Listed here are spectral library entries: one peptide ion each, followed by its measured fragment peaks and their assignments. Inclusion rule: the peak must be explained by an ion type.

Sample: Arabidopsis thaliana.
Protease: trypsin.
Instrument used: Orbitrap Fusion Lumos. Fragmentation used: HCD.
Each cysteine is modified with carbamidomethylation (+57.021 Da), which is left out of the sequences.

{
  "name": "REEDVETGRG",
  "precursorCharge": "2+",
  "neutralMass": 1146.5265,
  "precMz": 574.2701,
  "peakList": [[112.086, 35, "imm(R-17)"], [215.113, 141, "y2-17"], [272.134, 63, "y3-17"], [286.149, 68, "b2"], [373.182, 90, "y4-17"], [390.209, 269, "y4"], [415.195, 88, "b3"], [513.196, 91, "b4-17"], [519.250, 65, "y5"], [530.218, 571, "b4"], [536.752, 197, "b9^2"], [565.266, 96, "precursor-18^2"], [565.756, 999, "precursor-17^2"], [618.320, 444, "y6"], [629.290, 107, "b5"], [730.331, 82, "a6"], [733.351, 104, "y7"], [741.309, 59, "b6-17"], [758.329, 368, "b6"], [859.380, 98, "b7"], [862.382, 120, "y8"], [916.402, 95, "b8"], [991.427, 172, "y9"]]
}
Confidence: 99%